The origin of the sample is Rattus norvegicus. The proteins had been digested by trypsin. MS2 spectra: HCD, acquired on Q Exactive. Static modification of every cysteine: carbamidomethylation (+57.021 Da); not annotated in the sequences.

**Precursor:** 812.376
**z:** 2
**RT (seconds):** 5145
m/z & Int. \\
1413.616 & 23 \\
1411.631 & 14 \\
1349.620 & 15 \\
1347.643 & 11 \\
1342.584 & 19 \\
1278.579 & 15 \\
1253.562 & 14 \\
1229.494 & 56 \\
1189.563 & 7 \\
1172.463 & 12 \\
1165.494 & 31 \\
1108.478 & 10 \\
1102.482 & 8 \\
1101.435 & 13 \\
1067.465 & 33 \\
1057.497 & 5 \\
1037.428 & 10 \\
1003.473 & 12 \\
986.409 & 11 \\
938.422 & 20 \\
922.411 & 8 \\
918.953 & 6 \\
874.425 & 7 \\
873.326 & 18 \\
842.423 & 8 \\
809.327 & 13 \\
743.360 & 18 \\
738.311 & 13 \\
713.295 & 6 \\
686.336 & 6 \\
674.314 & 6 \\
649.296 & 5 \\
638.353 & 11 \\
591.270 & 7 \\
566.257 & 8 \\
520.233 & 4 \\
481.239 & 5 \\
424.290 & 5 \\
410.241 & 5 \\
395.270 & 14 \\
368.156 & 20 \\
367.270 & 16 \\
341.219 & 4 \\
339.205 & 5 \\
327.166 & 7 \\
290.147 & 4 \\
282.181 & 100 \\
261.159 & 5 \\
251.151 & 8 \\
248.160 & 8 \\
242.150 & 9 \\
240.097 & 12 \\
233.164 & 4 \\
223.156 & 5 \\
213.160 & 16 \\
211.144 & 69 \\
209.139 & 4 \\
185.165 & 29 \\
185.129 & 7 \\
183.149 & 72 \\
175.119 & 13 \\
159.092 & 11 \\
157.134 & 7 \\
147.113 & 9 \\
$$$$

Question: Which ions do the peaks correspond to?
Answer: 282.181 is b3, 183.149 is a2, 211.144 is b2, 1229.494 is y11, 1165.494 is y11-CH4SO, 1413.616 is y13, 1342.584 is y12, 873.326 is y7, 1278.579 is y12-CH4SO, 1349.620 is y13-CH4SO, 1101.435 is y9, 809.327 is y7-CH4SO, 1172.463 is y10, 638.353 is b7, 986.409 is y8, 1108.478 is y10-CH4SO, 147.113 is y1, 242.150 is ALG internal, 248.160 is y2, 922.411 is y8-CH4SO, 566.257 is y5, 157.134 is LA-CO internal, 185.129 is LA internal, 713.295 is y6, 649.296 is y6-CH4SO

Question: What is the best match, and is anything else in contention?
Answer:
1) PLALGADICM(ox)CSATK	0.90

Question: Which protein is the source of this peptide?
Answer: Cystathionine gamma-lyase (Cth, P18757), residues 197 to 211.

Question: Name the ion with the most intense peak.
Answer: That's b3 at m/z 282.181, in other words the first 3 residues (PLA), charge 1+.

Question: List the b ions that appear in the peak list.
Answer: b2, b3 and b7.

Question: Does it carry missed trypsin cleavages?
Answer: Count: 0.